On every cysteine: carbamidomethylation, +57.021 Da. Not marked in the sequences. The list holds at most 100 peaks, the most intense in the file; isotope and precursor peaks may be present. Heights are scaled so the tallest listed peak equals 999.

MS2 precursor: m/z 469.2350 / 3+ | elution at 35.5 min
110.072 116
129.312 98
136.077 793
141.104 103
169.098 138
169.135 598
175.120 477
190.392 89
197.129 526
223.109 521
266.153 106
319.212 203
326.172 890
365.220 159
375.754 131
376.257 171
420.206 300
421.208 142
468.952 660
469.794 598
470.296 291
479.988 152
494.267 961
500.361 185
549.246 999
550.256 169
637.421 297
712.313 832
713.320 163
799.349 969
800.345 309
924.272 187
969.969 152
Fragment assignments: 136.077: immonium Y, 141.104: a2, 169.098: b2, 169.135: int(PV-CO), 175.120: y1, 197.129: int(PV), 266.153: b3, 326.172: int(PVE), 365.220: b4, 420.206: y3, 421.208: y3 isotope, 494.267: b5, 549.246: y4, 712.313: y5, 713.320: y5 isotope, 799.349: y6, 800.345: y6 isotope
Candidate sequences:
1. PAPVEISYENMR, very high, 99%
Modified residues: none
Mass error: +8.8 ppm
Cleavages seen: 9 of 11
Taxon: Homo sapiens
Neutral mass: 1404.683 Da
Stretches of unproven order: P1-A2, N10-M11

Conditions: Species sampled: Homo sapiens. Proteins were digested with trypsin. MS/MS fragmentation: HCD.